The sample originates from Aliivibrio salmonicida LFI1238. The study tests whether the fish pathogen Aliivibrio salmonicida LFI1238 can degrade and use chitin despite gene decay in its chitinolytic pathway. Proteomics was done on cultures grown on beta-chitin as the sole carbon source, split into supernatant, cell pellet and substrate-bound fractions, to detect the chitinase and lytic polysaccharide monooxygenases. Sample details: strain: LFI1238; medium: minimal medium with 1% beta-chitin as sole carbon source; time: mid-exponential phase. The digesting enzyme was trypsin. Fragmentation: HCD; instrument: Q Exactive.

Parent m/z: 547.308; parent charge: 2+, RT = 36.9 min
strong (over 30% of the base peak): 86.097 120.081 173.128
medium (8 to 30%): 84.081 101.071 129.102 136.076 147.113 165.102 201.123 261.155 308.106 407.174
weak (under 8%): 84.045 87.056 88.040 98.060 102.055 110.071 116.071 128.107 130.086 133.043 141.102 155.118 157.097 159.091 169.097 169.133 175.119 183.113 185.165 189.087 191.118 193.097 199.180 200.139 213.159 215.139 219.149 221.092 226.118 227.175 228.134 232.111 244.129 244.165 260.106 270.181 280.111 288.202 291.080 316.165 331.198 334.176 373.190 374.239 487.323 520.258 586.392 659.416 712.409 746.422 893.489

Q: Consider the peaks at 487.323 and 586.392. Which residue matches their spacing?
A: Measured gap 99.069 versus residue mass 99.068: a match to valine (V).

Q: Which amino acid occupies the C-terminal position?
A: K, lysine.

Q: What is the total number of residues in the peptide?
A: Residues: 9.

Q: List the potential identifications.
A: TVFC[Carbamidomethyl]VLLNK [confident, 99%]

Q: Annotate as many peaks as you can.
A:
y1 147.113
y2 261.155
y3 374.239
y4 487.323
y4^2 244.165
y5 586.392
y6 746.422
y7 893.489
b2 201.123
y1-18 129.102
y1-17 130.086
y2-17 244.129
b2-18 183.113
a2 173.128
internal-VL-28 185.165
internal-LL-28 199.180
internal-LN-28 200.139
internal-VL 213.159
internal-LL 227.175
internal-LN 228.134
internal-C[Carbamidomethyl]V-28 232.111
internal-C[Carbamidomethyl]V 260.106
internal-FC[Carbamidomethyl]-28 280.111
internal-FC[Carbamidomethyl] 308.106
internal-C[Carbamidomethyl]VL 373.190
internal-VFC[Carbamidomethyl] 407.174
internal-FC[Carbamidomethyl]VL 520.258
imm K-17 84.081
imm L/I 86.097
imm N 87.056
imm F 120.081
imm C(cam) 133.043